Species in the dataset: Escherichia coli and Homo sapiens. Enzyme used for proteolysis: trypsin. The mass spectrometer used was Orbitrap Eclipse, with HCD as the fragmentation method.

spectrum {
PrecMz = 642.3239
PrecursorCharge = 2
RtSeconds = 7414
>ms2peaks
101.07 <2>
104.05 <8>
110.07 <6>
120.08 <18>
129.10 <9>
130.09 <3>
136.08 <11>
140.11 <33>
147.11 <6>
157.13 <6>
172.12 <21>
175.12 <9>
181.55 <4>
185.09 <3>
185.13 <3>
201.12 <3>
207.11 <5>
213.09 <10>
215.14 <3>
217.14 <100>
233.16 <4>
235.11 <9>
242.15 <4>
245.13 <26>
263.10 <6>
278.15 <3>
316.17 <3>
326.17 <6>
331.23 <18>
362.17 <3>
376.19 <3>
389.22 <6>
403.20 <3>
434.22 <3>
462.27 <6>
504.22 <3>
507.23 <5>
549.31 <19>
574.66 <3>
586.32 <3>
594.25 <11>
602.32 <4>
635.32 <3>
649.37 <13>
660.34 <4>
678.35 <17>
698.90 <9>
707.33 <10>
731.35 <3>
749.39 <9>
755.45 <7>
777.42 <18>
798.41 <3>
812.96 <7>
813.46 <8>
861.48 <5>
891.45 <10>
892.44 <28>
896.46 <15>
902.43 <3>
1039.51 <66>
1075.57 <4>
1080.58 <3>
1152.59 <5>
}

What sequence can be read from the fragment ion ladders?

Precursor record: m/z 642.3239 | charge 2+ | neutral mass 1282.633 Da.

y series, C-terminal end first, starting from the mass of water plus a proton (19.018):
y1 147.11: +128.09 = K
y? 331.23: +184.12 = tentatively A + L/I, order unknown
y? 462.27: +131.04 = M
y? 549.31: +87.04 = S
y? 678.35: +129.04 = E
y? 777.42: +99.07 = V
y? 892.44: +115.02 = D
y? 1039.51: +147.07 = F
y? 1152.59: +113.08 = L/I
Delta mass, final y ion to intact peptide (MH+): 131.05 = M

b ladder as read from the N-terminus, with a proton (1.007) as the base:
b2 245.13: +244.12 = tentatively F + P, or L/I + M, order unknown
b4 507.23: +262.10 = tentatively D + F, or M + M, order unknown

Together the steps give MLFDVESM[184.12]K, with each open stretch written as its mass. L stands for leucine or isoleucine, which have the same mass.

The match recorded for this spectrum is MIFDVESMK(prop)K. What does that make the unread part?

184.12 = K(prop) (calculated 184.121)
Peptide mass: 1282.630 Da (calculated).

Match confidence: 0.90
Identified fragments: 217.14 = a2 | 1039.51 = y8 | 892.44 = y7 | 245.13 = b2 | 549.31 = y4 | 120.08 = F immonium | 777.42 = y6 | 331.23 = y2 | 678.35 = y5 | 235.11 = int FD-CO | 129.10 = y1-H2O | 104.05 = M immonium | 462.27 = y3 | 263.10 = int FD | 147.11 = y1 | 1152.59 = y9 | 507.23 = b4 | 660.34 = y5-H2O | 403.20 = int SMK(prop) | 130.09 = y1-NH3 | 362.17 = int FDV | 316.17 = int MK(prop) | 376.19 = int IFD